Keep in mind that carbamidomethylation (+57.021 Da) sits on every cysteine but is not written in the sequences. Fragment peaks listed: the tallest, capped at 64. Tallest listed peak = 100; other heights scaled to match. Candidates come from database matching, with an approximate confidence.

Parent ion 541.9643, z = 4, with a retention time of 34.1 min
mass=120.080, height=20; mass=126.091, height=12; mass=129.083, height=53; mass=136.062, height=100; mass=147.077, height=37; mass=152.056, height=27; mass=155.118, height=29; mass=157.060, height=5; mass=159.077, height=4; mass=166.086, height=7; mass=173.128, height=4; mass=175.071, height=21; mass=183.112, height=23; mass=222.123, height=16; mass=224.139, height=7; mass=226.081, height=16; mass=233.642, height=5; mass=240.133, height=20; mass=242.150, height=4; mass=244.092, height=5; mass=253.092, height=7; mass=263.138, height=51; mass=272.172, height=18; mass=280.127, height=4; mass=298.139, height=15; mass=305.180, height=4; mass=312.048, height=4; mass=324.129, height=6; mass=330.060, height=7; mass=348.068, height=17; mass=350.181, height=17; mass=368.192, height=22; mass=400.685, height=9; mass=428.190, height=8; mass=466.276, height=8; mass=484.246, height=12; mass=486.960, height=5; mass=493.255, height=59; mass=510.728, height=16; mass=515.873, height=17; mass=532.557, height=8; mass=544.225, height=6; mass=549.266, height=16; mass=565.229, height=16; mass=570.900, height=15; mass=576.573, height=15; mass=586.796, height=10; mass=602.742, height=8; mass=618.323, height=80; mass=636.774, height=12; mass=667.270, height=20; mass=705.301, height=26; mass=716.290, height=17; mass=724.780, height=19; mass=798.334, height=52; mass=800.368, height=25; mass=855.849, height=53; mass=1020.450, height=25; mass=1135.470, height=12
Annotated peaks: imm. F 120.080 | a2 147.077 | b2-H2O 157.060 | y1 166.086 | b2 175.071 | b3-H3PO4 244.092 | y2 263.138 | internal GEH 324.129 | y6^2+ 400.685 | y8^2+ 510.728 | y13^3+ 532.557 | y14^3+ 570.900 | y10^2+ 636.774 | y11^2+ 705.301 | y13^2+ 798.334 | y6 800.368 | y14^2+ 855.849 | y8 1020.450 | y9 1135.470
Proposed peptide: SSS(+79.97)LDGEHHDGYHRDEPF
Est. probability: 55%
Lower-ranked matches: SS(+79.97)SLDGEHHDGYHRDEPF (25%); S(+79.97)SSLDGEHHDGYHRDEPF (15%)
The doubt is over which residue is modified.
Protein match: pre-mRNA 3' end processing protein WDR33 (WDR33, Q9C0J8); Residues: 1277-1294; Species: Homo sapiens; Measured neutral mass: 2163.828 Da

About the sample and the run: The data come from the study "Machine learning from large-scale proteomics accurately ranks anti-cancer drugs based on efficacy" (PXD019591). Sample species: Homo sapiens. The sample: material: cancer cell line. Proteolysis: trypsin. These spectra were measured on Q Exactive Plus.